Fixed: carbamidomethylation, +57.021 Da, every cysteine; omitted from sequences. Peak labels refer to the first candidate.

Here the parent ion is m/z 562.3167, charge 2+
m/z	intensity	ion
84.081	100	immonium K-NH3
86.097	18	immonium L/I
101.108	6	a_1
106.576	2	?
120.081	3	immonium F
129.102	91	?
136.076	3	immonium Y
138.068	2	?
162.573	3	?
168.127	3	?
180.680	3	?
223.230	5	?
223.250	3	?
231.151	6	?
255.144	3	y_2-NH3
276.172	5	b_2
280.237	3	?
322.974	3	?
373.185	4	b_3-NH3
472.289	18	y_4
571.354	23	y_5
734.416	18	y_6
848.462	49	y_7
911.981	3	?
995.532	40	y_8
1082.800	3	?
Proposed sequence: KFNYVLSPR 0.99
Chemical formula: C53H82N14O13; Mass error: +0.2 ppm; Matched intensity: 69%; Cleavages seen: 5 of 8; Source protein: Beta-lactamase-like protein (gloB, A0A060HLI7); Protein positions: 187-195; Order not fixed by the main ion series: L6-R9

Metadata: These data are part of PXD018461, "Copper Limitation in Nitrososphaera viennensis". The specimen is from Nitrososphaera viennensis EN76. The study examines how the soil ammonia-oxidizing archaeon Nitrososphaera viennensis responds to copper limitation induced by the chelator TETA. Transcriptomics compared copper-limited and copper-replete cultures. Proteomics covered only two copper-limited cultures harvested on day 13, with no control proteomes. Sample details: strain: EN76; material: cells; treatment: copper limitation (TETA chelator); time: 13 days; extract: TRIzol protein extract. The enzyme used for digestion was trypsin. Instrument for these spectra: Q Exactive Plus. Multiply charged fragments may be listed at their singly charged m/z, since the data were charge-deconvoluted.